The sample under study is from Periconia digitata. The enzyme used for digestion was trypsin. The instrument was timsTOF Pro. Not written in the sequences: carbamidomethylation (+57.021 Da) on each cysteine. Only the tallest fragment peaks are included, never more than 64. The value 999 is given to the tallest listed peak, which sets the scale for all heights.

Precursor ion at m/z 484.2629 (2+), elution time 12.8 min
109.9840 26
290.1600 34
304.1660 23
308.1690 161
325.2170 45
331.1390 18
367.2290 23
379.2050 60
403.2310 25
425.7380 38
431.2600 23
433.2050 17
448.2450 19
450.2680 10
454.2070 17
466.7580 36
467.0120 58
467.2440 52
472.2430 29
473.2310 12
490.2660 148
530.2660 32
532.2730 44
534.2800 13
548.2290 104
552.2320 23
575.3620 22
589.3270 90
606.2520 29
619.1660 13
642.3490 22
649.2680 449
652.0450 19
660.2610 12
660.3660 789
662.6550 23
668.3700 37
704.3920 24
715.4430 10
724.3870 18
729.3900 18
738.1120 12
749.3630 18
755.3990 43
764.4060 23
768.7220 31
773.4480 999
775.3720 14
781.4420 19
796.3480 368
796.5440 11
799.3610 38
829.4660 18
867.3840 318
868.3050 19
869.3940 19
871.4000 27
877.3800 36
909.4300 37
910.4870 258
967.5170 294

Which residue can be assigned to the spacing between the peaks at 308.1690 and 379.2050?
The peaks are 71.0360 apart, matching alanine (A) with residue mass 71.0371.

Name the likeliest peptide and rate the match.
* GHLAVSLDR, probability 0.99

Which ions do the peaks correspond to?
m/z 773.4480: y7
m/z 660.3660: y6
m/z 308.1690: b3
m/z 490.2660: y4
m/z 589.3270: y5
m/z 379.2050: b4
m/z 290.1600: b3-H2O
m/z 472.2430: y4-H2O
m/z 403.2310: y3
m/z 642.3490: y6-H2O
m/z 473.2310: y4-NH3

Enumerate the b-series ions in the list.
b3 and b4.

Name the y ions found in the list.
y3, y4, y5, y6 and y7.

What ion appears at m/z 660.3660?
The ion y6 accounts for m/z 660.3660: the last 6 residues (AVSLDR), charge 1+.

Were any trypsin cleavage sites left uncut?
No site was missed.